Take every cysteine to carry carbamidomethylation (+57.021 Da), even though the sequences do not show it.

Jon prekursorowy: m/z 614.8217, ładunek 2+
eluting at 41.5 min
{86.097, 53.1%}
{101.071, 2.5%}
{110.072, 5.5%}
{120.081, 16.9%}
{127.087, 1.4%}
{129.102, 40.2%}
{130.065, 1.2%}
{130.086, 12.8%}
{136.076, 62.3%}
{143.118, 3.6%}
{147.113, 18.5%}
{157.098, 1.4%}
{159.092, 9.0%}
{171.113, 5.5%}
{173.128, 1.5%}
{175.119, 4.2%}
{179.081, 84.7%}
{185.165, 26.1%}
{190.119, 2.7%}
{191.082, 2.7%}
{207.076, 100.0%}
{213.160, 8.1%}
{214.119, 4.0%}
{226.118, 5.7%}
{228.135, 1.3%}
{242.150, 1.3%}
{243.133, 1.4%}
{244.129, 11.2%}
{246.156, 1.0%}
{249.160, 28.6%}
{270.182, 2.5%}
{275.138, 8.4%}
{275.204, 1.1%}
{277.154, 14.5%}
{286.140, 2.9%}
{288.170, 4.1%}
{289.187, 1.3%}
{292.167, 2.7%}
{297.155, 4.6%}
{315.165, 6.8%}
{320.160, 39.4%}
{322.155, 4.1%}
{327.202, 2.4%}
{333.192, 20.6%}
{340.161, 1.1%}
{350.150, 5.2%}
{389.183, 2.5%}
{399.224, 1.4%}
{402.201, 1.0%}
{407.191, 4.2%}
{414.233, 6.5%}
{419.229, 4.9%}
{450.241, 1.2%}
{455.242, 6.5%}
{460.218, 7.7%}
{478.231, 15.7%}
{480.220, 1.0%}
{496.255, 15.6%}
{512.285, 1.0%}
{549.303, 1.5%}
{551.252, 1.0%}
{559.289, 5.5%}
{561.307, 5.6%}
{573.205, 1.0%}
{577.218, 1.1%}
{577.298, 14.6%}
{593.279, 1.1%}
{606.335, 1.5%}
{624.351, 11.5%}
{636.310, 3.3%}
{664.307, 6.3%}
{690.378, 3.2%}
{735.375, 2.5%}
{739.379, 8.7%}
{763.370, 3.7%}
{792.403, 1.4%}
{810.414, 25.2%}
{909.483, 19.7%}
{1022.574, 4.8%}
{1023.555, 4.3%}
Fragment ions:
m/z 147.113: y1 +K
m/z 333.192: y2 +W
m/z 496.255: y3 +Y
m/z 624.351: y4 +K
m/z 739.379: y5 +D
m/z 810.414: y6 +A
m/z 909.483: y7 +V
m/z 455.242: y7^2
m/z 1022.574: y8 +L
m/z 207.076: b1 +[+43.0058]-Y
m/z 320.160: b2 +L
m/z 419.229: b3 +V
m/z 129.102: y1-18
m/z 130.086: y1-17
m/z 606.335: y4-18
m/z 792.403: y6-18
m/z 179.081: a1
m/z 292.167: a2
m/z 143.118: int(VA-28)
m/z 171.113: int(VA)
m/z 185.165: int(LV-28)
m/z 213.160: int(LV)
m/z 244.129: int(DK)
m/z 286.140: int(VAD)
m/z 315.165: int(ADK)
m/z 322.155: int(YW-28)
m/z 350.150: int(YW)
m/z 399.224: int(LVAD)
m/z 407.191: int(DKY)
m/z 414.233: int(VADK)
m/z 478.231: int(ADKY)
m/z 86.097: imm. L/I
m/z 136.076: imm. Y
m/z 159.092: imm. W
Top hit: [+43.0058]-YLVADKYWK
ID confidence: confident, 99%
Calculated monoisotopic mass: 1227.6288 Da; Precursor error: +0.0 ppm; Cleavages seen: 8 of 8; Source protein: Lysosomal Pro-X carboxypeptidase (PRCP, P42785); Order not fixed by the main ion series: none

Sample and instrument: Species of origin: Homo sapiens. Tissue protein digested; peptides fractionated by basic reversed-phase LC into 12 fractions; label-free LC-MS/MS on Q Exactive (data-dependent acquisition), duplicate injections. Digest: trypsin. How were the ions fragmented? By HCD.